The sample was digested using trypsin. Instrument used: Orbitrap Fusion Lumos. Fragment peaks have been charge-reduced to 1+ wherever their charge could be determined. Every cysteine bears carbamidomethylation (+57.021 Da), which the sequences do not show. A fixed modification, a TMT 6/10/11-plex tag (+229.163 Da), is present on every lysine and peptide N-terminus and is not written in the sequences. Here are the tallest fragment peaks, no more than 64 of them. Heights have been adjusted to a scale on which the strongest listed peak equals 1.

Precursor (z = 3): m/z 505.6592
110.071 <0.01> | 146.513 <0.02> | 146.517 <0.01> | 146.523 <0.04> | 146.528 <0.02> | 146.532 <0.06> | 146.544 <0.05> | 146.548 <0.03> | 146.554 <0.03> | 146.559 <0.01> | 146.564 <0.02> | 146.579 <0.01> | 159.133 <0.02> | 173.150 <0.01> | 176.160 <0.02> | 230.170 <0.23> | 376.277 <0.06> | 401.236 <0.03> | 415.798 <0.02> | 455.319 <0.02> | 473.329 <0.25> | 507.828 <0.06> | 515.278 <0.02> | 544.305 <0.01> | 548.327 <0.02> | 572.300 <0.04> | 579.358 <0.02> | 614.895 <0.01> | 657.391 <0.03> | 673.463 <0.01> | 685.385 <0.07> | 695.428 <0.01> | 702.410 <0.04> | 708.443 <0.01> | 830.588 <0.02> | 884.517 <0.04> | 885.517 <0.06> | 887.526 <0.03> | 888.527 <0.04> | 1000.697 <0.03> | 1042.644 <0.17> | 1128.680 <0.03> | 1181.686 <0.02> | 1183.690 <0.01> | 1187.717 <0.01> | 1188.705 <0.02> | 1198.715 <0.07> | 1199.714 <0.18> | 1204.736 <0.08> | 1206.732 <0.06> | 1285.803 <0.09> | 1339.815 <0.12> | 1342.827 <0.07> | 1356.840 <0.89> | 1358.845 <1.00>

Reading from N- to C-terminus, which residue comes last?
K, that is, lysine.

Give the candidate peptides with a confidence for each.
- GNNGLKPK, probability 99%

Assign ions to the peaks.
intact tag 230.170
y1 376.277
b2 401.236
y3++ 415.798
y2-H2O 455.319
y2 473.329
b3 515.278
a4 544.305
b4 572.300
y7++ 614.895
a5 657.391
b5 685.385
y3 830.588
y5 1000.697
b6 1042.644

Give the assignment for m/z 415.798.
The identity of the m/z 415.798 peak is y3++: the last 3 residues (KPK), charge 2+.

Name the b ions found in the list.
b2, b3, b4, b5 and b6.

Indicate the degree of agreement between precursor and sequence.
A theoretical m/z of 505.6589 puts the error at +0.6 ppm.

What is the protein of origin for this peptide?
Protein O-mannosyl-transferase 2 (Pomt2, Q8BGQ4), residues 622 to 629.